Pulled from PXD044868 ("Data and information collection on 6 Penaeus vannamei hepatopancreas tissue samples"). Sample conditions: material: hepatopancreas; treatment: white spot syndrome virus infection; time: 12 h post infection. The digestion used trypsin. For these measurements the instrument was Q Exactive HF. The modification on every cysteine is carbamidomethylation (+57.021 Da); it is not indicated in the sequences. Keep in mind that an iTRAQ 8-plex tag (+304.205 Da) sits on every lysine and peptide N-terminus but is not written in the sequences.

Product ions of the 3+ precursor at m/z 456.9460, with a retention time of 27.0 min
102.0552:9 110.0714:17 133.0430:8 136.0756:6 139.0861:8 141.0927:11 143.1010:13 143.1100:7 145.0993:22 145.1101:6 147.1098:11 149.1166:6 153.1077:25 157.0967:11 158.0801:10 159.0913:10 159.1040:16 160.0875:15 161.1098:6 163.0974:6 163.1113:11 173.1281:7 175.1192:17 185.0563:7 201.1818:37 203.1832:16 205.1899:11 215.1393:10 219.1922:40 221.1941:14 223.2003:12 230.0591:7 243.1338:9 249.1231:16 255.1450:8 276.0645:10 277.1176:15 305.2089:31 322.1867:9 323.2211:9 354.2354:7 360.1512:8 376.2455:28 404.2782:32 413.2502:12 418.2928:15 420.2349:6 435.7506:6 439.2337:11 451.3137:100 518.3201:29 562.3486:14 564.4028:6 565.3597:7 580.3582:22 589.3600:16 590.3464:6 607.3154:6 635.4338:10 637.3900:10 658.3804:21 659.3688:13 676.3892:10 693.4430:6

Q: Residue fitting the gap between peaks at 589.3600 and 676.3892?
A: Observed 87.0292, residue mass 87.0320, matched to serine (S).

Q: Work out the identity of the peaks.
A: immonium E = 102.0552 | whole tag = 305.2089 | b1 = 404.2782 | y1 = 451.3137 | b2 = 518.3201 | y2-H2O = 562.3486 | y2 = 580.3582 | b3 = 589.3600 | b4-H2O = 658.3804 | b4-NH3 = 659.3688 | b4 = 676.3892 | y3 = 693.4430

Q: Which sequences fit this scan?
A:
1. VNASLEK [near certain]